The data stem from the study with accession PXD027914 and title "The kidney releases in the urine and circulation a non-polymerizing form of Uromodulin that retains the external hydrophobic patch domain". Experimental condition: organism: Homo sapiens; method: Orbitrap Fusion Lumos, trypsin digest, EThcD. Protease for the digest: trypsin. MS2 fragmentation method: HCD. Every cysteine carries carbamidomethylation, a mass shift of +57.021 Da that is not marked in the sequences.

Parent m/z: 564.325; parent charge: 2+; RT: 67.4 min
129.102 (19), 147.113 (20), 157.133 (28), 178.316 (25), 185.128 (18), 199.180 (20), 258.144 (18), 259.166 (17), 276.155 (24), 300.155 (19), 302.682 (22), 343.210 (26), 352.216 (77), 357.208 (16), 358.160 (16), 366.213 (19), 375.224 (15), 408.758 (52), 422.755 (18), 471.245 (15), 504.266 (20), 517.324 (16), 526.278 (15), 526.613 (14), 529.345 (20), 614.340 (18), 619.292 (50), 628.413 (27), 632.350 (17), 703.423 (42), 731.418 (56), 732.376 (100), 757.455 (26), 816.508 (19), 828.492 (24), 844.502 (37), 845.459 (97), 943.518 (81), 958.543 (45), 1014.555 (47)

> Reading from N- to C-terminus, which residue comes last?
R, that is, arginine.

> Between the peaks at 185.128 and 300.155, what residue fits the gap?
The separation is 115.027, consistent with aspartate (D) at residue mass 115.027.

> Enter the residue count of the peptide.
A total of 10 residues.

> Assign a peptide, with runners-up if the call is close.
IADAEVLLQR [secure, 99%]

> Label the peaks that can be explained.
a2 157.133 | b2 185.128 | b3 300.155 | y4 529.345 | y5 628.413 | y6 757.455 | y7 828.492 | y8 943.518 | y9 1014.555
Apparently also in the isolation window: RKPYSVILLDEVEK, charge 3, m/z 563.66; its peaks: y1 147.113 | y2 276.155 | y3 375.224 | y4 504.266 | y5 619.292 | b5 632.350 | b6 731.418 | y6 732.376 | b7 844.502 | y7 845.459 | y8 958.543